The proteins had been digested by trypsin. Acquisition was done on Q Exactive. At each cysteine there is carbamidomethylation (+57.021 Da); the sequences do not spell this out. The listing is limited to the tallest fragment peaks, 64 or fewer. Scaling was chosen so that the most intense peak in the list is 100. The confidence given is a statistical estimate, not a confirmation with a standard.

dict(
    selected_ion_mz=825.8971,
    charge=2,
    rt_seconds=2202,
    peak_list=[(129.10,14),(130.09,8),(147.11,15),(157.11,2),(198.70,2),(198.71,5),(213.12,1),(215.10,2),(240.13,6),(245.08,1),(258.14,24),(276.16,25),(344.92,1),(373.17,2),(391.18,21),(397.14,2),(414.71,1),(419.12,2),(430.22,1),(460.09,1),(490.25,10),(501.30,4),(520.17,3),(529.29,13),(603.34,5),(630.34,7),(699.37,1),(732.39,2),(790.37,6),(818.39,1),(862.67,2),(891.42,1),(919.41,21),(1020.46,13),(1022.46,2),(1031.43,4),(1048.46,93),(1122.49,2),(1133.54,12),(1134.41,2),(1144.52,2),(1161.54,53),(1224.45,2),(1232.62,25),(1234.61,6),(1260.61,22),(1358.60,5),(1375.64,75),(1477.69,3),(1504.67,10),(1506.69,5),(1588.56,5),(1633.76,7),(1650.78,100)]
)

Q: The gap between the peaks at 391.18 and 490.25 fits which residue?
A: A difference of 99.07 is observed; it matches valine (V), residue mass 99.07.

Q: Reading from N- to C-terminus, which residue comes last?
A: K, that is, lysine.

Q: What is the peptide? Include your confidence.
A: RCIVTCEELVDEK - 0.99

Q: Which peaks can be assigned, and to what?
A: 129.10 y1-H2O, 130.09 y1-NH3, 147.11 y1, 215.10 internal-VD, 245.08 internal-DE, 258.14 y2-H2O, 276.16 y2, 373.17 y3-H2O, 391.18 y3, 419.12 internal-CEE, 430.22 b3, 490.25 y4, 501.30 a4, 520.17 internal-TCEE, 529.29 b4, 603.34 y5, 630.34 b5, 790.37 b6, 891.42 a7, 919.41 b7, 1020.46 a8, 1031.43 b8-NH3, 1048.46 b8, 1122.49 y9, 1144.52 b9-NH3, 1161.54 b9, 1232.62 a10, 1260.61 b10, 1358.60 b11-NH3, 1375.64 b11, 1504.67 b12, 1650.78 prec

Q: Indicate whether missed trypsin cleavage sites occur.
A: No cut occurred after R1, so the count is 1.

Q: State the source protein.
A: CoA transferase subunit A (FUT82_03415, A0AAE6M768, Treponema phagedenis), residues 208 to 220 (shared; other genes: 1).

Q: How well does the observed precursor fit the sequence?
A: The error is +2.6 ppm relative to the theoretical m/z of 825.8949.